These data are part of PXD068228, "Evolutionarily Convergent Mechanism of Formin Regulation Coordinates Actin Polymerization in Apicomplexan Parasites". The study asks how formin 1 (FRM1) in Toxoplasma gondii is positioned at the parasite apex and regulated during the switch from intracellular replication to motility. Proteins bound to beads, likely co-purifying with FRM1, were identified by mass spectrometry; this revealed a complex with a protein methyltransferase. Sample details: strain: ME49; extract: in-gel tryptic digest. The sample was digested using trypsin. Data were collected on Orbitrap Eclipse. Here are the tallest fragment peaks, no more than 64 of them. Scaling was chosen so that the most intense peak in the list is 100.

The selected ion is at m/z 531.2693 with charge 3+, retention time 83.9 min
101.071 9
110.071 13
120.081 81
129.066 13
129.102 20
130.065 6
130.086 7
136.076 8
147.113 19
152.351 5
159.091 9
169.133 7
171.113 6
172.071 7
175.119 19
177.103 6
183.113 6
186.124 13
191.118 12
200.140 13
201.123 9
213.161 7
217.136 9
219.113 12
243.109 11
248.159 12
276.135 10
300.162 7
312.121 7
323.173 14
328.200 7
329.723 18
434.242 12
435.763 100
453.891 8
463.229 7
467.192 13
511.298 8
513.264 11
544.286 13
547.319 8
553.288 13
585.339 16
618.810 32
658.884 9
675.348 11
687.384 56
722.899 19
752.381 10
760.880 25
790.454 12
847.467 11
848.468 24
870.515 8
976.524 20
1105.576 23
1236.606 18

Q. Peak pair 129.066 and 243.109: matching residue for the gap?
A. Gap of 114.043 observed, consistent with residue mass 114.043 for asparagine (N).

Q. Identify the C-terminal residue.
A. Lysine, K.

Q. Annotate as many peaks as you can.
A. a2 at 101.071, b2 at 129.066, y1-H2O at 129.102, y1-NH3 at 130.086, y1 at 147.113, immonium W at 159.091, b3 at 243.109, y2 at 248.159, y3 at 434.242, y8-H2O(2+) at 544.286, y4 at 547.319, y8(2+) at 553.288, y9(2+) at 618.810, y10(2+) at 675.348, y12(2+) at 760.880, y6 at 790.454, y7 at 976.524, y8 at 1105.576, y9 at 1236.606

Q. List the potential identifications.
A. {"AGNLMEWDKLWTK": "99%"}

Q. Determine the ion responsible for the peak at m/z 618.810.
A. m/z 618.810 is labelled y9(2+), which refers to the last 9 residues (MEWDKLWTK), charge 2+.

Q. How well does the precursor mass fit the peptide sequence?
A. Computed m/z 531.2694, giving -0.2 ppm error.